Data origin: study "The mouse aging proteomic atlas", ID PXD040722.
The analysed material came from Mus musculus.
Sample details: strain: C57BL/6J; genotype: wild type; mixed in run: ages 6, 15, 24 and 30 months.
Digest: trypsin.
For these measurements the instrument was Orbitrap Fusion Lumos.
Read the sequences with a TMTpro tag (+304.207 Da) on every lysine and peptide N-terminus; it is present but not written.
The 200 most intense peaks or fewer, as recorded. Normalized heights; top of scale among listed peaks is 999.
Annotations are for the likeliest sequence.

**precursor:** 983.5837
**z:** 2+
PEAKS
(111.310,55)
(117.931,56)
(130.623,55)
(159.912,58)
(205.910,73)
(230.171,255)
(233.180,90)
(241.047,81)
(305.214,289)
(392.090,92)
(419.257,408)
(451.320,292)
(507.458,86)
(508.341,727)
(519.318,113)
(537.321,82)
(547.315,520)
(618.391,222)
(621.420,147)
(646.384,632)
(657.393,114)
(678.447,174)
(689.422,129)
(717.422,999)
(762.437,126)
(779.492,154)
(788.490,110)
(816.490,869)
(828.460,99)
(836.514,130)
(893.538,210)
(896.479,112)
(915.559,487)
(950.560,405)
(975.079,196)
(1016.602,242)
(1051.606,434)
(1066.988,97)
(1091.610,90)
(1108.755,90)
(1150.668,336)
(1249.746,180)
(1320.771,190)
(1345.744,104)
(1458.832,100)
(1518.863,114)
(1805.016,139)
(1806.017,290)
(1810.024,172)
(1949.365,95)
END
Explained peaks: y1 451.320, y2 508.341, y3 621.420, y4 678.447, y5 779.492, y6 836.514, y7 893.538, y8 950.560, y9 1051.606, y10 1150.668, y11 1249.746, y12 1320.771, b1 419.257, b2 547.315, b3 646.384, b4 717.422, b5 816.490, b6 915.559, b7 1016.602, b12 1345.744, b13 1458.832, a2 519.318, a3 618.391, a4 689.422, a5 788.490, whole tag 305.214
ID: NQVAVVTGGGTGIGK
Confidence: very strong
Runners-up: none
PTMs: only the fixed ones | Chemical formula: C73[13C]14H150N20[15N]4O26 | Theoretical neutral mass: 1965.1504 Da | Bond coverage: 14 of 14 | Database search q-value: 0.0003 | Source protein: Peroxisomal trans-2-enoyl-CoA reductase (Pecr, Q99MZ7) | Protein's organism: Mus musculus | Precursor neutral mass: 1965.153 Da